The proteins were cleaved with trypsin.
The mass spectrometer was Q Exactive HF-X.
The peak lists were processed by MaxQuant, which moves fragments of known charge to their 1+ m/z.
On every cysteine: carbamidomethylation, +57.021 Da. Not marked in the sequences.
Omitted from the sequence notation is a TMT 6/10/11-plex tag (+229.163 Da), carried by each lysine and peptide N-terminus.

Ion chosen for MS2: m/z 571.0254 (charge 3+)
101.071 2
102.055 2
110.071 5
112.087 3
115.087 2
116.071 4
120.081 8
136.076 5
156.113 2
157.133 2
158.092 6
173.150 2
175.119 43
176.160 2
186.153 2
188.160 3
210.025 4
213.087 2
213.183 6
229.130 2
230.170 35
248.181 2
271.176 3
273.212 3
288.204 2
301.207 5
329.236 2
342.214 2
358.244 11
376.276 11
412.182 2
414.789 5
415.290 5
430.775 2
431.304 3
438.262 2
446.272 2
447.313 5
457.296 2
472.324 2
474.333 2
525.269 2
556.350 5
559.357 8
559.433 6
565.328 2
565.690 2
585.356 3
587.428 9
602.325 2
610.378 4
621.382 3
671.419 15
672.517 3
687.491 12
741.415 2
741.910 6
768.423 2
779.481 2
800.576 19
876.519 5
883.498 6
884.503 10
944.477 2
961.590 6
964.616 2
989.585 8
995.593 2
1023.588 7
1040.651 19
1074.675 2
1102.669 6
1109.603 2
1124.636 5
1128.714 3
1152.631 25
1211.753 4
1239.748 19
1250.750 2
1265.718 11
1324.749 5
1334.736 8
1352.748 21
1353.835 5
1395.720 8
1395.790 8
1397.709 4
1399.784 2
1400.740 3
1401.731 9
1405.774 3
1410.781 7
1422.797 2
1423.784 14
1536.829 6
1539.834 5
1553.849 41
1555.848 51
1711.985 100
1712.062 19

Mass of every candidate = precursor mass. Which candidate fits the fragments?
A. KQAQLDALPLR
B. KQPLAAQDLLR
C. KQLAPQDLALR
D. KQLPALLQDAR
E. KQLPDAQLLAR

The answer is E. Matched fragment ions of the b and y series: 5 for A, 5 for B, 9 for C, 7 for D and 11 for E.

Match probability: 0.99
Labelled peaks: Imm-Q 101.071, Imm-R-NH3 112.087, y1-NH3 158.092, y1 175.119, y2-NH3 229.130, cleaved tag 230.170, y3-NH3 342.214, b2^2+ 358.244, internal PDAQ 412.182, b3^2+ 414.789, y4 472.324, internal PDAQL 525.269, b6^2+ 556.350, a1 559.433, b1 587.428, y6 671.419, a2 687.491, a3 800.576, y8 883.498, b5 1040.651, y10 1124.636, a7 1211.753, b7 1239.748